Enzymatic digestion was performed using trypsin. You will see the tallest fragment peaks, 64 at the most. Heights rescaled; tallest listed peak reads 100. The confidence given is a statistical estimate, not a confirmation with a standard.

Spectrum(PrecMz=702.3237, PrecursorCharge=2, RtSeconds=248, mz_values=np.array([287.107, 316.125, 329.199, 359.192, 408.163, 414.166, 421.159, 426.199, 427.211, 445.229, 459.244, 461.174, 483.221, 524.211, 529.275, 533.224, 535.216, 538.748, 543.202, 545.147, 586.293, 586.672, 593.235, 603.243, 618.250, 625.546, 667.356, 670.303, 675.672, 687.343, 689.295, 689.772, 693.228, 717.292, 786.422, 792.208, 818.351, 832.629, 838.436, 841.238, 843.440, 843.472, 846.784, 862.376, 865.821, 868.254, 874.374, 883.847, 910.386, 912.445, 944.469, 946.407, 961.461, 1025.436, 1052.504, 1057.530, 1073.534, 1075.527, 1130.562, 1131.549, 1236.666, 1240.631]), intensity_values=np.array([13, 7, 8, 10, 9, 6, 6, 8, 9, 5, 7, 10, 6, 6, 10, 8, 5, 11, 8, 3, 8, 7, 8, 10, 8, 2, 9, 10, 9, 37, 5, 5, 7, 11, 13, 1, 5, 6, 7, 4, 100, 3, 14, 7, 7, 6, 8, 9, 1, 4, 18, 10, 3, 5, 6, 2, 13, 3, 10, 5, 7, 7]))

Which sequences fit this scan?
GDTGETGVTGAEGPR
Chance of being right: 99%

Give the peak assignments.
y9: 843.440
y7: 687.343
y10: 944.469
y8: 786.422
y11: 1073.534
b8: 717.292
internal TGVT: 359.192
y5: 529.275
y7-NH3: 670.303
y12: 1130.562
b11: 946.407
y3: 329.199
b6-H2O: 543.202
y6: 586.293
b9: 818.351